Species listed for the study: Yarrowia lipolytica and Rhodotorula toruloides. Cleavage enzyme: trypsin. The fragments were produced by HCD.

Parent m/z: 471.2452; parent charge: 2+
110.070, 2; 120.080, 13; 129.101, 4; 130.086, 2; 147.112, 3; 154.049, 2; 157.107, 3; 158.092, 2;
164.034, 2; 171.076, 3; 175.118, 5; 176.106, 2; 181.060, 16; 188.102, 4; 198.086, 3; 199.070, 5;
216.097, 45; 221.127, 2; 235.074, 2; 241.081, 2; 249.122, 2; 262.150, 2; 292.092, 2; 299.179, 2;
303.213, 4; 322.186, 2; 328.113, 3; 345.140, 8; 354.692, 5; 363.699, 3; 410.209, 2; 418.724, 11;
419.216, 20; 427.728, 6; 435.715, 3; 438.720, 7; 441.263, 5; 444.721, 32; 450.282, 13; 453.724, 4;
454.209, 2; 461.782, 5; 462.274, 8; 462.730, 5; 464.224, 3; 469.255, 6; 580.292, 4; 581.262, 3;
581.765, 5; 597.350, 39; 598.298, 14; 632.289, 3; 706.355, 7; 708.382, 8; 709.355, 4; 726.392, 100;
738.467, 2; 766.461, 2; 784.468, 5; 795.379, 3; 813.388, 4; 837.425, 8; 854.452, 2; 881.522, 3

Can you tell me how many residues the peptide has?
Length: 7 residues.

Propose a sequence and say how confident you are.
1. SQEFFRK [99%]

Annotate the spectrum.
y5 726.392; b2 216.097; y4 597.350; y6-NH3^2 419.216; y3 450.282; imm. F 120.080; y6-H2O^2 418.724; b3 345.140; y6-NH3 837.425; y5-H2O 708.382; y6^2 427.728; parent-NH3^2 462.730; y5-H2O^2 354.692; b2-NH3 199.070; y2 303.213; y1-H2O 129.101; a2 188.102; b6 795.379; y5^2 363.699; y1 147.112; b2-H2O 198.086; b3-NH3 328.113; y4^2 299.179; y1-NH3 130.086; y6 854.452

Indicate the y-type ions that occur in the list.
y1, y2, y3, y4, y5 and y6.

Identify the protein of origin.
DNA polymerase alpha subunit B (FGENESH: predicted gene_1.15, A0A0K3C3I5, Rhodotorula toruloides), residues 440 to 446 (not unique: other genes encoding it, 3).